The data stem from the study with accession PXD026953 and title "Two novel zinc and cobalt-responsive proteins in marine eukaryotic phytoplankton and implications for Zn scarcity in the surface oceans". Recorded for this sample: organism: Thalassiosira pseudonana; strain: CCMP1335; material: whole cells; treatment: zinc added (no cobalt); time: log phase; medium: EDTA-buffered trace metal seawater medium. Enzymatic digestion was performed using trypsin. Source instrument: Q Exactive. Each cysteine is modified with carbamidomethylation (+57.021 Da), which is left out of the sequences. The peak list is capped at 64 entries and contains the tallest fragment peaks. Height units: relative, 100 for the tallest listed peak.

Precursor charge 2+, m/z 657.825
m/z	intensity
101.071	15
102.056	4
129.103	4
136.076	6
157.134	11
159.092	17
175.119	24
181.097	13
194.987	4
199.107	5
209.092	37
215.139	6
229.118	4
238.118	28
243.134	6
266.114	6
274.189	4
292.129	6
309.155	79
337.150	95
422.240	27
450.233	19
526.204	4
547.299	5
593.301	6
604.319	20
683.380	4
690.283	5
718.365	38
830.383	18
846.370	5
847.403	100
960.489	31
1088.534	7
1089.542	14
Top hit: EPGAIENGSWVR (confident, 99%)
Modifications: none
Explained intensity: 66%
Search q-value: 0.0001
From protein: Uncharacterized protein (THAPSDRAFT_20965, B8BRQ8)
Residues: 100-111
Precursor neutral mass: 1313.635 Da
Order not shown by the fragments: G3-A4, S9-W10
Interpreted peaks:
101.071	15	?
102.056	4	a1
129.103	4	?
136.076	6	?
157.134	11	?
159.092	17	W immonium
175.119	24	y1
181.097	13	?
194.987	4	?
199.107	5	a2
209.092	37	b2-18
215.139	6	int. IE-28
229.118	4	?
238.118	28	?
243.134	6	int. IE
266.114	6	b3-18
274.189	4	y2
292.129	6	?
309.155	79	?
337.150	95	b4-18
422.240	27	?
450.233	19	b5-18
526.204	4	?
547.299	5	y4
593.301	6	y11^2+
604.319	20	y5
683.380	4	?
690.283	5	?
718.365	38	y6
830.383	18	y7-17
846.370	5	?
847.403	100	y7
960.489	31	y8
1088.534	7	y10
1089.542	14	?